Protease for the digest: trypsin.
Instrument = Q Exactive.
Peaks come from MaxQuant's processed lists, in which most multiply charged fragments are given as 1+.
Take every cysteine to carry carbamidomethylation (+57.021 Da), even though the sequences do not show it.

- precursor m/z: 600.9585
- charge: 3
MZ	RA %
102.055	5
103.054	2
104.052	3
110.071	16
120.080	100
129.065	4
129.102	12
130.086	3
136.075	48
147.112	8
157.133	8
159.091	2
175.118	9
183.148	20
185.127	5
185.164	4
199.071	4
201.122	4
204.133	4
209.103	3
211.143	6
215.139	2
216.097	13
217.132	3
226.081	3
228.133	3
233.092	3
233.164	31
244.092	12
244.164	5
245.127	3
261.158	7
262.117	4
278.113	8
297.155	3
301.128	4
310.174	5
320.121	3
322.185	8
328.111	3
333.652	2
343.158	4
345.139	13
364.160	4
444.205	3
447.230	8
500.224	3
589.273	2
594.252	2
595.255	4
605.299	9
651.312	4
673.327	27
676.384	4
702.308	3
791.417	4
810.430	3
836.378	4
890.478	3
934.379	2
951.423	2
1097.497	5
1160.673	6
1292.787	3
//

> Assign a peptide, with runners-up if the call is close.
FLTNEVFNYPEHYK - very strong

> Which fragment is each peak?
102.06	E immonium
110.07	H immonium
120.08	F immonium
129.10	y1-H2O
130.09	y1-NH3
136.08	Y immonium
147.11	y1
215.14	int LT
216.10	int TN
226.08	int NE-H2O
233.16	a2
244.09	int NE
261.16	b2
262.12	int FN
278.11	int NY
301.13	int HY
310.17	y2
343.16	int NEV
345.14	int TNE
364.16	int PEH
444.21	int TNEV
447.23	y3
673.33	y5
836.38	y6
1097.50	y8